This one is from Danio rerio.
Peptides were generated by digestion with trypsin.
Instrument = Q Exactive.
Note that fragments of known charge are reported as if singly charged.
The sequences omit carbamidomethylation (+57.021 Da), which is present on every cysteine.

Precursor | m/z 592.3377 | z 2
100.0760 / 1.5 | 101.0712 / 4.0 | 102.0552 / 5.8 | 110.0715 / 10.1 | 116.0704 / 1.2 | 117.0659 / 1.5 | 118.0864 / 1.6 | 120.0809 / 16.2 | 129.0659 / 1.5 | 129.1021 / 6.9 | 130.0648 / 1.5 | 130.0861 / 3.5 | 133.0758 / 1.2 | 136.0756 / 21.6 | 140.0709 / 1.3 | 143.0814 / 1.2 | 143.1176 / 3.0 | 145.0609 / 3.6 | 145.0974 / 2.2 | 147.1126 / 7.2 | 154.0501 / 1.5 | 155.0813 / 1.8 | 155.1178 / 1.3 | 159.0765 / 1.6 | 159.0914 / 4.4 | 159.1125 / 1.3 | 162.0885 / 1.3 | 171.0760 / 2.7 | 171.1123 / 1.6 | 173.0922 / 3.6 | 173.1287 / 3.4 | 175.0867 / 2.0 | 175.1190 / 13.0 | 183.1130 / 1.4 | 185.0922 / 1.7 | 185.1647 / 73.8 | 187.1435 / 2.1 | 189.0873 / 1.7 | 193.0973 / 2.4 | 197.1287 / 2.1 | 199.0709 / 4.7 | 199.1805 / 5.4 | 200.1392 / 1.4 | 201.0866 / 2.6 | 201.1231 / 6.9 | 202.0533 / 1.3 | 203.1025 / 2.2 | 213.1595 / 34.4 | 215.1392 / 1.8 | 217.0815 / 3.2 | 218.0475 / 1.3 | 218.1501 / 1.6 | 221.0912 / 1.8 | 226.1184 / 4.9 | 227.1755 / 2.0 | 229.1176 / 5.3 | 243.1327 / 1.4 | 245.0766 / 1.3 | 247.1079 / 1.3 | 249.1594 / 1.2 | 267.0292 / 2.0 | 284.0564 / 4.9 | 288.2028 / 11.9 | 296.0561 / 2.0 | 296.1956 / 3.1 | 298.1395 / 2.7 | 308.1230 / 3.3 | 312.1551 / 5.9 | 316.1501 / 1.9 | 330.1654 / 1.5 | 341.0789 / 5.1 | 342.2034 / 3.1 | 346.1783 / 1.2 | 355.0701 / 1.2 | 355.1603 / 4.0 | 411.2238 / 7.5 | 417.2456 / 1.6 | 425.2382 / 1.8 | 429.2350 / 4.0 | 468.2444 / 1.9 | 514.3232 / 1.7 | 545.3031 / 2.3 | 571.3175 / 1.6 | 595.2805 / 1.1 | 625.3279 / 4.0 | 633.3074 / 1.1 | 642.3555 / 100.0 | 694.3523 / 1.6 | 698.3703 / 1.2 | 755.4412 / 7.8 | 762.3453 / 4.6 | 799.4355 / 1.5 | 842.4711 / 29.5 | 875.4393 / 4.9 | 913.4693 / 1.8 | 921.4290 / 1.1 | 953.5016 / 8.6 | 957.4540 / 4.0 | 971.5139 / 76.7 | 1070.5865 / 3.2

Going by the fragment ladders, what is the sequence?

For precursor m/z 592.3377 and charge 2+: neutral mass 1182.661 Da.

In the y series, reading runs from the C-terminus and begins at water plus a proton (19.018):
y1 175.1190: +156.1012 = R
y2 288.2028: +113.0838 = L/I
y3 417.2456: +129.0428 = E
y4 545.3031: +128.0575 = Q
y5 642.3555: +97.0524 = P
y6 755.4412: +113.0857 = L/I
y7 842.4711: +87.0299 = S
y8 971.5139: +129.0428 = E
y9 1070.5865: +99.0726 = V
Subtract the last y ion from the whole peptide (MH+): 113.08 = L/I

b fragments, read from the N-terminus, starting with one proton (1.007):
b2 213.1595: +212.1522 = a gap (could be L/I + V, in either order)
b3 342.2034: +129.0439 = E
b4 429.2350: +87.0316 = S

Spectrum assigned to LVESLPQEIR (calc. 1182.661 Da). These steps cannot tell L from I.

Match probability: 99%
Peak annotations:
* 101.0712 = immonium Q
* 102.0552 = immonium E
* 173.1287 = int(SL-CO)
* 175.1190 = y1
* 183.1130 = int(SL-H2O)
* 185.1647 = a2
* 189.0873 = int(ES-CO)
* 199.0709 = int(ES-H2O)
* 201.1231 = int(SL)
* 213.1595 = b2
* 215.1392 = int(EI-CO)
* 217.0815 = int(ES)
* 226.1184 = int(PQ)
* 229.1176 = int(VE)
* 243.1327 = int(EI)
* 288.2028 = y2
* 298.1395 = int(VES-H2O)
* 312.1551 = int(ESL-H2O)
* 316.1501 = int(VES)
* 330.1654 = int(ESL)
* 342.2034 = b3
* 355.1603 = int(PQE)
* 411.2238 = b4-H2O
* 417.2456 = y3
* 429.2350 = b4
* 468.2444 = int(LPQE)
* 545.3031 = y4
* 625.3279 = y5-NH3
* 642.3555 = y5
* 755.4412 = y6
* 842.4711 = y7
* 953.5016 = y8-H2O
* 971.5139 = y8
* 1070.5865 = y9